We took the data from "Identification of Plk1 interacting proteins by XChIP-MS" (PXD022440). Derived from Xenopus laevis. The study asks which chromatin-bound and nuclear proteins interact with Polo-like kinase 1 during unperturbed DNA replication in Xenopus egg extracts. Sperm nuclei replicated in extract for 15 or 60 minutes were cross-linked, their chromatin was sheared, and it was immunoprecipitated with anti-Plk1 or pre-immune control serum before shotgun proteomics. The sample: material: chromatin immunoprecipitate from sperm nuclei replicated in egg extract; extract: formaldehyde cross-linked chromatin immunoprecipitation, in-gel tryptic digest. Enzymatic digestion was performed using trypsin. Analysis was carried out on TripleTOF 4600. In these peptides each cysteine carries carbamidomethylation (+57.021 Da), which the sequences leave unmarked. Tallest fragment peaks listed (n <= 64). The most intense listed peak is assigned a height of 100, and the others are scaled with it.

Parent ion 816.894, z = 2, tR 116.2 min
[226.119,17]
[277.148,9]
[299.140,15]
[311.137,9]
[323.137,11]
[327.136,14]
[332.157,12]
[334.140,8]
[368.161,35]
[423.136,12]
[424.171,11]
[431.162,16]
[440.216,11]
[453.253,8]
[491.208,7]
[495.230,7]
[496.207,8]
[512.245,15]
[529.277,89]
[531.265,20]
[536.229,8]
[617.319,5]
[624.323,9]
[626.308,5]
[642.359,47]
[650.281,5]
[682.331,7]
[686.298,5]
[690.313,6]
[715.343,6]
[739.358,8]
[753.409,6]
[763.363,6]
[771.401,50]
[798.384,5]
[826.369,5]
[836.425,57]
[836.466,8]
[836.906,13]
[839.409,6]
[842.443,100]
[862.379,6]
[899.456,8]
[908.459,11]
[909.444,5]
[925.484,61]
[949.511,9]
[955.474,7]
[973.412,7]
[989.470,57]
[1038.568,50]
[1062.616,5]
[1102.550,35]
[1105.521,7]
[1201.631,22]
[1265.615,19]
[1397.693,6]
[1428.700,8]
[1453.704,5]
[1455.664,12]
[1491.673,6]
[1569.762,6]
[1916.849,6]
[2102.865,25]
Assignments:
529.277 → y4
642.359 → y5 +L
771.401 → y6 +E
842.443 → y7 +A
989.470 → y8 +M(+15.99)
495.230 → y8(2+)
1102.550 → y9 +L
1265.615 → y10 +Y
1428.700 → y11 +Y
368.161 → b3 +GFY
862.379 → b7
512.245 → y4-NH3
626.308 → b5-H2O
798.384 → b7-CH4SO
973.412 → b8-H2O
226.119 → int(PQ)
299.140 → int(YY-CO)
311.137 → int(FY)
327.136 → int(YY)
440.216 → int(YYL)
Suggested sequence: GFYYLM(+15.99)AELPQER [firm, 99%]
Share of listed intensity explained: 51%; Cleavages seen: 8 of 12; Measured neutral mass: 1631.773 Da; Order not fixed by the main ion series: G1-F2, P10-R13